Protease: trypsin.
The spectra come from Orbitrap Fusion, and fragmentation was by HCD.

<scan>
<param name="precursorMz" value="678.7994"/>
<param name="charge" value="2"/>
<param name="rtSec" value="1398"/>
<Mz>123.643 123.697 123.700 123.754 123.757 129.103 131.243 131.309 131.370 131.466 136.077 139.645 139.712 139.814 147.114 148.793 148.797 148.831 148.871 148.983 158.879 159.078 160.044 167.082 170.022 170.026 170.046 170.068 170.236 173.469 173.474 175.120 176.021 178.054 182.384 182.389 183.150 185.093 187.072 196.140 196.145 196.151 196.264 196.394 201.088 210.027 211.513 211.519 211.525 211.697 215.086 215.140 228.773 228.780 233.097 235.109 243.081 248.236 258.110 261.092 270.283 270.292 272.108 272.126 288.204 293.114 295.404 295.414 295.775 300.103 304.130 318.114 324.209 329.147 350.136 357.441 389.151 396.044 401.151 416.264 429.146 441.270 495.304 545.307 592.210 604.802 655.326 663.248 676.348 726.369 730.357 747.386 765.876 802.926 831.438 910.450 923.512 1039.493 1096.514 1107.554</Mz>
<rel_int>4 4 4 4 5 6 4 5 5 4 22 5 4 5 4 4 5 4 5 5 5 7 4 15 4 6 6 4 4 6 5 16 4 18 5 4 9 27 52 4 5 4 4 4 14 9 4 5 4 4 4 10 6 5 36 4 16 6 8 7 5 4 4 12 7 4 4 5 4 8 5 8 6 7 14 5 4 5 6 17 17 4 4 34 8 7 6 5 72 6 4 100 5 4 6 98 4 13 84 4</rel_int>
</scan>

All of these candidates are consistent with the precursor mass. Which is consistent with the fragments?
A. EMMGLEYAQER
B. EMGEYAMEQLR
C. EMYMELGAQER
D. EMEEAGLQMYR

EMGEYAMEQLR, candidate B. Series b and y, matched ions: 3 for A, 11 for B, 3 for C and 3 for D.

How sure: firm, 99%
Peak annotations: y1 175.120, y2 288.204, y3 416.264, y4 545.307, y5 676.348, y6 747.386, y7 910.450, y8 1039.493, y9 1096.514, b2 261.092, b3 318.114, y6-17 730.357, b2-18 243.081, b3-18 300.103, b4-18 429.146, b5-18 592.210, b6-18 663.248, a2 233.097, GE-28 internal 159.078, GE internal 187.072, YA internal 235.109, EQ internal 258.110, EY internal 293.114, GEY internal 350.136, MEQ internal 389.151, Y immonium 136.077